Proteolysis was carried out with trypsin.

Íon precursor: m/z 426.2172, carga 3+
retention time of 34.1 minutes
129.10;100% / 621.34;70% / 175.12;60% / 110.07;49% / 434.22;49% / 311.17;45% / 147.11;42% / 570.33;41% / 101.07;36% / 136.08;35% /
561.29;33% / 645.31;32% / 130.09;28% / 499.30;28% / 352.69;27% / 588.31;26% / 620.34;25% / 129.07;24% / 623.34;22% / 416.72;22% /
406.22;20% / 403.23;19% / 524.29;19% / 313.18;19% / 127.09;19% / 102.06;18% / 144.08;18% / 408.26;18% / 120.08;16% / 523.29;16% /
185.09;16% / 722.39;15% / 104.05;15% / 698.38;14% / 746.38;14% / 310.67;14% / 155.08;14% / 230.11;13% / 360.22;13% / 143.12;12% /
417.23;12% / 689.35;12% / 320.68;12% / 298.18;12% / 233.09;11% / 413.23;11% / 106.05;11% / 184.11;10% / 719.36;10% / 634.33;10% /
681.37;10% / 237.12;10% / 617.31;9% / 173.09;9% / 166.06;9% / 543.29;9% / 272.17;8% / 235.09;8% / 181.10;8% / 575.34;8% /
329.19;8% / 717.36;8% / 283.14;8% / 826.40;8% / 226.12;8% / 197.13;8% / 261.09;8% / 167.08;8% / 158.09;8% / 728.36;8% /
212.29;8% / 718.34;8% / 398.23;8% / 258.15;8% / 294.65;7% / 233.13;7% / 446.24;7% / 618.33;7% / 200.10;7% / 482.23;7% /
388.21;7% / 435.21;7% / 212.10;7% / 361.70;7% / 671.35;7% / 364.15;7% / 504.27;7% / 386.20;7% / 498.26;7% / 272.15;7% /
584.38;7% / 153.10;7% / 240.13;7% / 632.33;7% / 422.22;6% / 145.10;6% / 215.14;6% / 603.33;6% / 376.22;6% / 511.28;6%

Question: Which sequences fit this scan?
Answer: RGGYPGGAGTVER (99%)

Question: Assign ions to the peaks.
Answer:
| m/z | ion |
|---|---|
| 102.06 | imm E |
| 136.08 | imm Y |
| 158.09 | y1-17 |
| 175.12 | y1 |
| 212.10 | PGG internal |
| 230.11 | AGT internal |
| 240.13 | GTV-18 internal |
| 258.15 | GTV internal |
| 272.15 | y5-18(2+) |
| 283.14 | PGGA internal |
| 294.65 | b6(2+) |
| 386.20 | y3-17 |
| 403.23 | y3 |
| 406.22 | a4 |
| 422.22 | y9(2+) |
| 434.22 | b4 |
| 504.27 | y4 |
| 543.29 | y5-18 |
| 561.29 | y5 |
| 617.31 | a7 |
| 632.33 | y6 |
| 645.31 | b7 |
| 671.35 | y7-18 |
| 689.35 | y7 |
| 728.36 | y8-18 |
| 746.38 | y8 |
| 826.40 | y9-17 |

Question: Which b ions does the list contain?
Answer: b4, b6 and b7.

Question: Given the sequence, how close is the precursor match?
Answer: Calc. m/z 426.2179, error -1.7 ppm.

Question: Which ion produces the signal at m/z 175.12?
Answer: You are looking at y1 at m/z 175.12, which corresponds to the last residue (R), charge 1+.

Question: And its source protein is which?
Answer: Frizzled-1 (Fzd1, O70421), residues 254 to 266.